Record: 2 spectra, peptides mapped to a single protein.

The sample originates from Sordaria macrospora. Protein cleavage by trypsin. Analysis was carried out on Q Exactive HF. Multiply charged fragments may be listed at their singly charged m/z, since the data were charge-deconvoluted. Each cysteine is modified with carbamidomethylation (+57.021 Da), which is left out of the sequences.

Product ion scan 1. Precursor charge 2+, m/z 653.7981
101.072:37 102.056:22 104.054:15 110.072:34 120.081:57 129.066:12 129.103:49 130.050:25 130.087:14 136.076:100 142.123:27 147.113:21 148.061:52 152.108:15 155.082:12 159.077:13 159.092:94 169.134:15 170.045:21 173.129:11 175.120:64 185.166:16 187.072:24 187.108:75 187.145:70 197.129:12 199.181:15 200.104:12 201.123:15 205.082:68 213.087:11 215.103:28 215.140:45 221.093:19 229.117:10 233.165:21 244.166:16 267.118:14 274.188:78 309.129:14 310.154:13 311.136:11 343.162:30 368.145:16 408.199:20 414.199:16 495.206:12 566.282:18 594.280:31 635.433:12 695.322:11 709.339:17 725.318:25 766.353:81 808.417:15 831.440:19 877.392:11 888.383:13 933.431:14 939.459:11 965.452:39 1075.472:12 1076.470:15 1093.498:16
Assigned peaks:
ion	m/z
y1	148.061
y2	205.082
y3	368.145
b2	215.140
b6	709.339
b7	808.417
b8	939.459
y1-H2O	130.050
y2-H2O	187.072
y8-H2O	888.383
b2-H2O	197.129
a2	187.145
internal-GNH	309.129
internal-GNHV	408.199
imm. E	102.056
imm. M	104.054
imm. H	110.072
imm. Y	136.076
imm. W	159.092
Sequence: LTWGNHVMYGE
Confidence: 0.99

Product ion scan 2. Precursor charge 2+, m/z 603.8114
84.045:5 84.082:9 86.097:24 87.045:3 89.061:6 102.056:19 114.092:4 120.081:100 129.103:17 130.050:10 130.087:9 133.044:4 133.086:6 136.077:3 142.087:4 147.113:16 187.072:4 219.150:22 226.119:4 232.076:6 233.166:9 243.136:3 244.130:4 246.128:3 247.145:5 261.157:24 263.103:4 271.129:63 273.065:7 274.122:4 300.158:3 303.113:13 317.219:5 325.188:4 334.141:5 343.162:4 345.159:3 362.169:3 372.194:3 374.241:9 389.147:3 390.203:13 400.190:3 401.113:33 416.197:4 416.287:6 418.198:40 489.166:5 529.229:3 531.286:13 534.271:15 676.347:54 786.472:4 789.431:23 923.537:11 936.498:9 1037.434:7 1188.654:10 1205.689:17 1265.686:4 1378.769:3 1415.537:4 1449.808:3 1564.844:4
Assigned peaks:
ion	m/z
y1	147.113
y2	261.157
y3	374.241
y4	534.271
y6	676.347
y7	789.431
y8	936.498
b1	142.087
b2	271.129
b3	418.198
b4	531.286
y1-H2O	129.103
y1-NH3	130.087
y2-NH3	244.130
b3-H2O	400.190
a1	114.092
a2	243.136
a3	390.203
internal-AC	232.076
internal-CL-CO	246.128
internal-CL	274.122
internal-AAC	303.113
internal-ACL	345.159
internal-LAAC	416.197
imm. E-H2O	84.045
imm. K-NH3	84.082
imm. L/I	86.097
imm. E	102.056
imm. F	120.081
imm. C(cam)	133.044
Sequence: [Formyl]-LEFLAACLNK
Confidence: 0.90

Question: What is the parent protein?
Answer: BPL/LPL catalytic domain-containing protein (SMACR_00725, A0A8S9A2F1).

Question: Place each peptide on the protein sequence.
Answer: LEFLAACLNK (262-271), LTWGNHVMYGE (412-422).

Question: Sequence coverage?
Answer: Covered: 21 of 798 residues = 3%.